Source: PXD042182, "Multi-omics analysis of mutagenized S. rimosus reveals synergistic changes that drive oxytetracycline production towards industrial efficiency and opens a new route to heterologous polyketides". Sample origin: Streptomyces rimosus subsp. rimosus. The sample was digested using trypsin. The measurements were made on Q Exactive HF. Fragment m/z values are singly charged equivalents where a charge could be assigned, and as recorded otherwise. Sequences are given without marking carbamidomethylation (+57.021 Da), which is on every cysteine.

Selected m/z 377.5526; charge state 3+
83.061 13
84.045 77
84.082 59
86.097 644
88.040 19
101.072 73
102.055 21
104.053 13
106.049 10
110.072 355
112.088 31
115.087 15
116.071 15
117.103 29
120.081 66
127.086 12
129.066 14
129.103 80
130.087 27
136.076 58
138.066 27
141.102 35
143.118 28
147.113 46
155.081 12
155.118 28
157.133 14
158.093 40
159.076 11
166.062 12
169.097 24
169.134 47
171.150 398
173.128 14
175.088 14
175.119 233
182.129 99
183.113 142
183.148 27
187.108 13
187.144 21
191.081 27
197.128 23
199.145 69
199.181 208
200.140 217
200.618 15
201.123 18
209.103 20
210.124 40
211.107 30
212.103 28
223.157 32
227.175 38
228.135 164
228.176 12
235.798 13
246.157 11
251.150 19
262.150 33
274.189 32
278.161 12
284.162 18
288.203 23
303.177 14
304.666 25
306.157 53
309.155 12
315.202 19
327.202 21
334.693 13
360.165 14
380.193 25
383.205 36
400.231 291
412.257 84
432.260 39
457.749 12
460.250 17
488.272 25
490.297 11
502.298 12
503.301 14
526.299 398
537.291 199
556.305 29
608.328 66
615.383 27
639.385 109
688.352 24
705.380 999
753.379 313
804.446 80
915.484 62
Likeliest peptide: VVQVPAHPQR
Confidence in the match: 99%
Intensity explained: 52%
Cleavages seen: 8 of 9
Precursor neutral mass: 1129.636 Da
Residues the ladder does not order: none
Interpreted peaks: {"705.380": "y6", "171.150": "a2", "110.072": "Imm-H", "400.231": "y3", "175.119": "y1", "200.140": "int VQ-CO", "537.291": "y4", "228.135": "int VQ", "804.446": "y7", "84.045": "Imm-Q-NH3", "101.072": "Imm-Q", "199.145": "b2", "608.328": "y5", "915.484": "y8-NH3", "306.157": "int PAH", "169.134": "int VP-CO", "158.093": "y1-NH3", "383.205": "y3-NH3", "141.102": "int PA-CO", "112.088": "Imm-R-NH3", "304.666": "y5(2+)", "169.097": "int PA", "688.352": "y6-NH3", "197.128": "int VP", "327.202": "b3", "209.103": "int AH", "200.618": "y3(2+)", "303.177": "y2"}